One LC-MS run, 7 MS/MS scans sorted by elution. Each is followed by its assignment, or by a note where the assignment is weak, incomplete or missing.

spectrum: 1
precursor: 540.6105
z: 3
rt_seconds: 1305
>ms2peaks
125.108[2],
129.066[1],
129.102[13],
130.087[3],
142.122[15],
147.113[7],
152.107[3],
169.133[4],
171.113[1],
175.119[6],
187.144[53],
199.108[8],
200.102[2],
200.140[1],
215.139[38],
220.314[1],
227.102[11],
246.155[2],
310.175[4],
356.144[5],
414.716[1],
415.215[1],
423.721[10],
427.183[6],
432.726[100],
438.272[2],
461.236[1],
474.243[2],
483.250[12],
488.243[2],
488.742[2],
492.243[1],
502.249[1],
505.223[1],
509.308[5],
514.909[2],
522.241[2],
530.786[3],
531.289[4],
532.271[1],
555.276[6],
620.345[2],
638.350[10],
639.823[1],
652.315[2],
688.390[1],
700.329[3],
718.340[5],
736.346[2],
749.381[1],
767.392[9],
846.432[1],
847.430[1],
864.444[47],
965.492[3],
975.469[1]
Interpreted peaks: -
First choice: none found
Neutral mass: 1618.810 Da

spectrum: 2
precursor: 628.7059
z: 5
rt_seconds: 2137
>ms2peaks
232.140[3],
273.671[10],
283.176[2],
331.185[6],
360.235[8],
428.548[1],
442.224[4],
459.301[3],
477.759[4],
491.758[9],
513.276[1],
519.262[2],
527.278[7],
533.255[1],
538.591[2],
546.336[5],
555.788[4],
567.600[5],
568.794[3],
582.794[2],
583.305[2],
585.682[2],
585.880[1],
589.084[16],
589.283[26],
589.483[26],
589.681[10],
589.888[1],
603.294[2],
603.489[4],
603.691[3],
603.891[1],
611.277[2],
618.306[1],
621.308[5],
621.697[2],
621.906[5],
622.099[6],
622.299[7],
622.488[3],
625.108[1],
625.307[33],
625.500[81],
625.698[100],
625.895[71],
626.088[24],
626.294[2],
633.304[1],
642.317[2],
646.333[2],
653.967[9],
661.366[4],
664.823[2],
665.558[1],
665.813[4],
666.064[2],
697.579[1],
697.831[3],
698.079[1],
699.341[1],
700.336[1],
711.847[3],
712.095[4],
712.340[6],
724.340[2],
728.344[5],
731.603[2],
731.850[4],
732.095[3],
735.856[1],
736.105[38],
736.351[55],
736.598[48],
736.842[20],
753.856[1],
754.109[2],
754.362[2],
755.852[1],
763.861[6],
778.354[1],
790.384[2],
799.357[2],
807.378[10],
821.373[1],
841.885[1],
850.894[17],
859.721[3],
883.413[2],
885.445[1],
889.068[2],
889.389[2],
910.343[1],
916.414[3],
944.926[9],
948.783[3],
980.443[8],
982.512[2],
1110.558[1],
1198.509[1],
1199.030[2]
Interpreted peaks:
232.140: y2
360.235: y3
459.301: y4
546.336: y5
273.671: y5²⁺
661.366: y6
331.185: y6²⁺
1110.558: y10
555.788: y10²⁺
724.340: y13²⁺
568.794: b11-H2O²⁺
625.108: precursor-NH3⁵⁺
625.307: precursor-NH3⁵⁺ iso1
First choice: Q(deam)APGKGLEWVSYISSSSSYTNYADSVKGR isolated at M+1, probability 25%; alternatively QAPGKGLEWVSYISSSSSYTNYADSVKGR isolated at M+2, probability 10%
Neutral mass: 3138.493 Da (M+1 peak)

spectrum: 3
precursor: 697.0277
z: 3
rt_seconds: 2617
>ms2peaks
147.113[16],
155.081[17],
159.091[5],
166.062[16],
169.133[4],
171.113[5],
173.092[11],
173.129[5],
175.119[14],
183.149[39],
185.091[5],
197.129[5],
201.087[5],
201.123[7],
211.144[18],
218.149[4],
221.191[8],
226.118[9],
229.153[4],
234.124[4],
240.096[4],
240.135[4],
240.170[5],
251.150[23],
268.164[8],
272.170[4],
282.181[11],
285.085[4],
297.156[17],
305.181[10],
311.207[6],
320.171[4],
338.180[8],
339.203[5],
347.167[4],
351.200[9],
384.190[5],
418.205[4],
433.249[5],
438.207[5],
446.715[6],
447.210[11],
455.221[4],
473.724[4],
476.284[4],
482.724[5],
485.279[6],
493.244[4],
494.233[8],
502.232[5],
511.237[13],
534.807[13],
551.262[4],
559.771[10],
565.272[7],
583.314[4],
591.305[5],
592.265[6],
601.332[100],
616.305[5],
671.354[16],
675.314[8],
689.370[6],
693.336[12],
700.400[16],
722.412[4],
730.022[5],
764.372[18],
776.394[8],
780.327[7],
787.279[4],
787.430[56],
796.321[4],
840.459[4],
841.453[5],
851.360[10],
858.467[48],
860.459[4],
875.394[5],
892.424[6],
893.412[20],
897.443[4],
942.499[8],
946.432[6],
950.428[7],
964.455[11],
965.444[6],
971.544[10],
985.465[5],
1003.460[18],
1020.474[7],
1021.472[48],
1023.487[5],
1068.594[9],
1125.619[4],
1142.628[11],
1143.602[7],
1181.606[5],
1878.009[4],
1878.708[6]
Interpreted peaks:
147.113: y1
218.149: y2
305.181: y3
433.249: y4
601.332: y6
700.400: y7
787.430: y8
858.467: y9
971.544: y10
1068.594: y11
534.807: y11²⁺
1125.619: y12
494.233: b5
565.272: b6
693.336: b8
347.167: b8²⁺
764.372: b9
893.412: b10
447.210: b10²⁺
964.455: b11
482.724: b11²⁺
1021.472: b12
511.237: b12²⁺
559.771: b13²⁺
616.305: b14²⁺
201.123: y2-NH3
583.314: y6-H2O
840.459: y9-H2O
841.453: y9-NH3
675.314: b8-H2O
875.394: b10-H2O
438.207: b10-H2O²⁺
946.432: b11-H2O
473.724: b11-H2O²⁺
1003.460: b12-H2O
502.232: b12-H2O²⁺
551.262: b13-NH3²⁺
155.081: internal GP
169.133: internal VP-CO
173.092: internal AE-CO
183.149: internal PL-CO
197.129: internal VP
201.087: internal AE
211.144: internal PL
226.118: internal AGP
268.164: internal GPL
282.181: internal PLA
297.156: internal PAQ
339.203: internal AGPL
384.190: internal PAQS
455.221: internal PAQSA
First choice: Q(deam)GVHAAGAAEAGPLASVPAQSAK, probability 98%
Bond coverage: 16 of 22
Neutral mass: 2088.061 Da
Residues whose order the peaks leave open: Q1-A5, G7-A8, P18-A19

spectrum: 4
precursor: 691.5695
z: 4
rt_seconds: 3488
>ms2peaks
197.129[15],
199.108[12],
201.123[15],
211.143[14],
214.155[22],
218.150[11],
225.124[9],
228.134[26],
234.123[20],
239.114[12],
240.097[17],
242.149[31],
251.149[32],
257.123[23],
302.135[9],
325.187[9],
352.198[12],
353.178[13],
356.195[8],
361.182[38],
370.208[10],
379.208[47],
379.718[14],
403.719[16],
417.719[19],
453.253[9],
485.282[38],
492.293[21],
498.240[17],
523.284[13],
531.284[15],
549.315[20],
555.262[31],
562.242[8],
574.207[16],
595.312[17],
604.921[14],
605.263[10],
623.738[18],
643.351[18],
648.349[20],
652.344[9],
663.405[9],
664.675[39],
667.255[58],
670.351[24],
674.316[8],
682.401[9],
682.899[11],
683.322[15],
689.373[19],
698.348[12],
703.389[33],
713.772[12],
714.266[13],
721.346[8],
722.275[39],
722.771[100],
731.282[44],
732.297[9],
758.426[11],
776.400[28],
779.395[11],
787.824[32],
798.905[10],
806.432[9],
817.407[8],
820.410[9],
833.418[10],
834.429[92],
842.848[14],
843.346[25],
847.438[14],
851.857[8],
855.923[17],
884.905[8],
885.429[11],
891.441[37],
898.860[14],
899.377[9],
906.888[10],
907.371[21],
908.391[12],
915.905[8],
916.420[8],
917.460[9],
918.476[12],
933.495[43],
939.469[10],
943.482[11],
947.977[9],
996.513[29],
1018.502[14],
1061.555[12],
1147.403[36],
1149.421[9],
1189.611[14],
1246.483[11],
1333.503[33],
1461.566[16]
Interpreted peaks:
361.182: y3
498.240: y4
555.262: y5
683.322: y6
1147.403: y10
574.207: y10²⁺
1246.483: y11
623.738: y11²⁺
1333.503: y12
667.255: y12²⁺
1461.566: y13
731.282: y13²⁺
787.824: y14²⁺
851.857: y15²⁺
251.149: b2
379.208: b3
492.293: b4
549.315: b5
703.389: b7
352.198: b7²⁺
834.429: b8
417.719: b8²⁺
933.495: b9
1061.555: b10
531.284: b10²⁺
1189.611: b11
595.312: b11²⁺
722.275: y13-H2O²⁺
722.771: y13-NH3²⁺
842.848: y15-H2O²⁺
843.346: y15-NH3²⁺
906.888: y16-H2O²⁺
907.371: y16-NH3²⁺
817.407: b8-NH3
806.432: a8
214.155: internal QI-CO
228.134: internal VQ
242.149: internal QI
257.123: internal QQ
325.187: internal IGPG
356.195: internal VQQ
370.208: internal QQI
First choice: IHQIGPGMVQQIQSVCM(ox)E(-h2o)CQGHGER, probability 85%
Bond coverage: 17 of 24
Neutral mass: 2762.249 Da
Residues whose order the peaks leave open: I1-H2, P6-G7, C16-C19, G23-R25

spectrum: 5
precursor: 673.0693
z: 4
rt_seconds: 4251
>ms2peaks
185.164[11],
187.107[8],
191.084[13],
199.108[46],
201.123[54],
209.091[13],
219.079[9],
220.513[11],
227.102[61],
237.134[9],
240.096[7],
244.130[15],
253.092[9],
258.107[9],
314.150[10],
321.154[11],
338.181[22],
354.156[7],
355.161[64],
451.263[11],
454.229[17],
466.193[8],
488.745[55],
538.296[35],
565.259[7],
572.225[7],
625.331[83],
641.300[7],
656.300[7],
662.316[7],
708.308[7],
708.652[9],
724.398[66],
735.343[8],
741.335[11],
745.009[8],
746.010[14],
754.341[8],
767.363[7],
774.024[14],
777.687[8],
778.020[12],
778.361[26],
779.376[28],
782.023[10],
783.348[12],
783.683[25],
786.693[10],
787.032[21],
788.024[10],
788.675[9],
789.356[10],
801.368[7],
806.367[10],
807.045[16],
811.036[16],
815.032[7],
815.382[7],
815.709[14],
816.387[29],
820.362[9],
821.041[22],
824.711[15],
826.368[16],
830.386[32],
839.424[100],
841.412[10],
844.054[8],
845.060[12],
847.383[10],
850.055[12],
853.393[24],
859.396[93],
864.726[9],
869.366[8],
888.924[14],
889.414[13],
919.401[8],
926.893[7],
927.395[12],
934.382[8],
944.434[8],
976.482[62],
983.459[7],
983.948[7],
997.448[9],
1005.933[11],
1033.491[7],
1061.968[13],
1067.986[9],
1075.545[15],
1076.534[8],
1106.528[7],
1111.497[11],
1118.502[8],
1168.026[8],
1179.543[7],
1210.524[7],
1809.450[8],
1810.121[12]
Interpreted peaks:
338.181: y2
451.263: y3
538.296: y4
625.331: y5
724.398: y6
839.424: y7
976.482: y8
488.745: y8²⁺
1075.545: y9
830.386: y21³⁺
859.396: y22³⁺
201.123: b2
321.154: y2-NH3
927.395: b8-H2O
1067.986: b19-NH3²⁺
1111.497: b20-NH3²⁺
1168.026: b21-NH3²⁺
355.161: internal PEQ
454.229: internal PEQV
466.193: internal E(-h2o)PEQ
First choice: ISM(ox)FCHVE(-h2o)PEQVICVHDVSSIYR, probability 20%; alternatively ISM(ox)FCHVEPE(-h2o)QVICVHDVSSIYR, probability 10%
Neutral mass: 2688.248 Da

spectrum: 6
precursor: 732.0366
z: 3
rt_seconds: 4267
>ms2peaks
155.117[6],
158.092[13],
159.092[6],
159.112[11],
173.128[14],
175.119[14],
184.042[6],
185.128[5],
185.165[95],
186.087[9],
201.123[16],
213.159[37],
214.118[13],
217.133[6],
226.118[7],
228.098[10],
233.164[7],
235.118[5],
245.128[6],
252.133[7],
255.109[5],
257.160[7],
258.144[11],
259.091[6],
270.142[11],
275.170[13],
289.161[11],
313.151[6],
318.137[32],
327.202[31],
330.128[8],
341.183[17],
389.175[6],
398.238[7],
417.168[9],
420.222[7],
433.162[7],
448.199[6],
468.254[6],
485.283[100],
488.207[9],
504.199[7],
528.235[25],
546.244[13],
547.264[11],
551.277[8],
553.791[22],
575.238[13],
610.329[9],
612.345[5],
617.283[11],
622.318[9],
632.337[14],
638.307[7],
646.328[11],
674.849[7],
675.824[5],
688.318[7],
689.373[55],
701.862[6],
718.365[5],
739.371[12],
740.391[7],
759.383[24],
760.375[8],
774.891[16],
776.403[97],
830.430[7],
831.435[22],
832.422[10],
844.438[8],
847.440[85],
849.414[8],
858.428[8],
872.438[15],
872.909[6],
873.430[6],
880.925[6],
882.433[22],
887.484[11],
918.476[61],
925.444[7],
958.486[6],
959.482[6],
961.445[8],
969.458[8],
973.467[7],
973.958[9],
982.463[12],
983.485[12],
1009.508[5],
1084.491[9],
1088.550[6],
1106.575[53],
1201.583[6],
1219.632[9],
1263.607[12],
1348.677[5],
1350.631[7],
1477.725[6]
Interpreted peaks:
275.170: y2
551.277: y4
622.318: y5
759.383: y6
1009.508: y8
1106.575: y9
553.791: y9²⁺
610.329: y10²⁺
1348.677: y11
674.849: y11²⁺
1477.725: y12
739.371: y12²⁺
774.891: y13²⁺
831.435: y14²⁺
213.159: b2
327.202: b3
398.238: b4
646.328: b6
718.365: b13²⁺
257.160: y2-H2O
258.144: y2-NH3
925.444: y16-H2O²⁺
982.463: y17-H2O²⁺
185.165: a2
330.128: internal AEE
First choice: LVNAC(diox)LAEELPHIHAFEQK, probability 90%
Bond coverage: 14 of 18
Neutral mass: 2193.088 Da
Residues whose order the peaks leave open: L1-V2, H12-I13, F16-E17, Q18-K19

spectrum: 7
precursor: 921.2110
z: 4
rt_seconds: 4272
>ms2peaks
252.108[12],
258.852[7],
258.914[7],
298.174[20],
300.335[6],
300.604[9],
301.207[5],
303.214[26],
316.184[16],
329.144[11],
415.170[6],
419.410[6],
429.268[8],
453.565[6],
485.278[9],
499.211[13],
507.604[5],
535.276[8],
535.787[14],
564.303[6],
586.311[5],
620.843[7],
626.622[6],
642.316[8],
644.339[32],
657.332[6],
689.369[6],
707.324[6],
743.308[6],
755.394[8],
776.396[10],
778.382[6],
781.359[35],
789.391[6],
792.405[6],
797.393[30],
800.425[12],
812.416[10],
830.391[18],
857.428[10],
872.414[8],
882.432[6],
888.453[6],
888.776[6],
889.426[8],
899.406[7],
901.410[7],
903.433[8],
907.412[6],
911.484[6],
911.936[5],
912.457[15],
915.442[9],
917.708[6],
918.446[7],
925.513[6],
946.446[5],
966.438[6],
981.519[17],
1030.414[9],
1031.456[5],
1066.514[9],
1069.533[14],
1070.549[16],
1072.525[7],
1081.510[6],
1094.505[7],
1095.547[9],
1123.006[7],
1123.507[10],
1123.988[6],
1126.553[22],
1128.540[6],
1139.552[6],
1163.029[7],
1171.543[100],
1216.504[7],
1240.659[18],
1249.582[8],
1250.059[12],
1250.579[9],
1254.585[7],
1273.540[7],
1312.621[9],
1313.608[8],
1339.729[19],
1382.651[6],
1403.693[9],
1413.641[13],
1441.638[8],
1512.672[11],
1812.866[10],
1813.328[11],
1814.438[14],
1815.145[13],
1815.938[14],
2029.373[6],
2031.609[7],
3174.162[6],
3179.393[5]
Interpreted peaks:
303.214: y2
644.339: y5
1069.533: y9
535.276: y9²⁺
1126.553: y10
1312.621: y11
1094.505: y20²⁺
1123.006: y21²⁺
1171.543: y22²⁺
781.359: y22³⁺
1249.582: y24²⁺
316.184: b3
429.268: b4
535.787: b11²⁺
1240.659: b13
620.843: b13²⁺
1339.729: b14
812.416: y6-H2O
1163.029: y22-NH3²⁺
298.174: b3-H2O
981.519: b10-H2O
329.144: internal EAQ
499.211: internal PGGSAE
1123.507: y21²⁺ iso1
First choice: TTLLGGKEAQALGVPGGSAETTEAEWGPAAWPEDKR isolated at M+1, probability 90%
Bond coverage: 13 of 35
Neutral mass: 3680.815 Da (M+1 peak)
Residues whose order the peaks leave open: T1-L3, G5-A11, G17-E25, P28-W31, P32-D34, K35-R36

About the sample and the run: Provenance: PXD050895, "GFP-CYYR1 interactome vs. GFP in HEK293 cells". This one is from Homo sapiens. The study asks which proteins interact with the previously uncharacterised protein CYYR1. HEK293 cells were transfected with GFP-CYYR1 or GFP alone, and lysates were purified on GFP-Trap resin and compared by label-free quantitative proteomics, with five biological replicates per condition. Sample details: strain: HEK293; material: cell lysate; extract: GFP-Trap affinity pull-down. Protease used: trypsin. Fragment spectra were generated by HCD and measured on Q Exactive HF-X.